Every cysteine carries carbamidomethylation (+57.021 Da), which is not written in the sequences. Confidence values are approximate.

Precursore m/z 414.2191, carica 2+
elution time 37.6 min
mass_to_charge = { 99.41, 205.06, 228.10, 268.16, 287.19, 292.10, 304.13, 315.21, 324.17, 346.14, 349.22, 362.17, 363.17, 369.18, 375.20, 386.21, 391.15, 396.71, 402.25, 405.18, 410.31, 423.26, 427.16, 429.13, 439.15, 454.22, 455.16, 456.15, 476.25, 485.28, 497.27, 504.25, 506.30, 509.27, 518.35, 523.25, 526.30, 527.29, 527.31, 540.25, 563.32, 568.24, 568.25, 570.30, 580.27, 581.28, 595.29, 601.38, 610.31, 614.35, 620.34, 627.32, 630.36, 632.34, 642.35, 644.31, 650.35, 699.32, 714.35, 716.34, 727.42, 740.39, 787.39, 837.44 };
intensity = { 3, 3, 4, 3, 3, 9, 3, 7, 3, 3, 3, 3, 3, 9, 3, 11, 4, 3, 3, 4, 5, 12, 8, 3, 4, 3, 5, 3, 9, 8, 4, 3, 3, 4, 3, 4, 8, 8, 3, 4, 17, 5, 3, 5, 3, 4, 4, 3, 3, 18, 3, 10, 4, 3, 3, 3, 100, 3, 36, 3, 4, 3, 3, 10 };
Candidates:
#1 ISGM(+15.99)YLK (prob. 99%)
PTMs: oxidation on M4
Chemical formula: C37H62N8O11S
Error: -2.7 ppm
Explained intensity: 44%
Protein: CBP3-like protein (cbp3, Q9USK6)
Organism: Schizosaccharomyces pombe
Precursor neutral mass: 826.424 Da
What each peak is:
- 405.18: b4
- 423.26: y3
- 506.30: y4-CH4SO
- 540.25: a5
- 563.32: y5-CH4SO
- 568.24: b5
- 570.30: y4
- 627.32: y5
- 650.35: y6-CH4SO
- 714.35: y6

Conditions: Species: Schizosaccharomyces pombe 927. The study identifies translational activators (Cbp7, Cbp8) and partners controlling Cytb and Cox1 synthesis in fission yeast mitochondria. cMyc-tagged Cbp7, Mrh5 and Ppr4 were immunoprecipitated from mitochondrial extracts, with an untagged wild type as control, and co-purifying proteins were identified by LC-MS/MS. Sample conditions: material: mitochondria; extract: anti-cMyc immunoprecipitate. Cleaved with trypsin. Instrument = timsTOF Pro.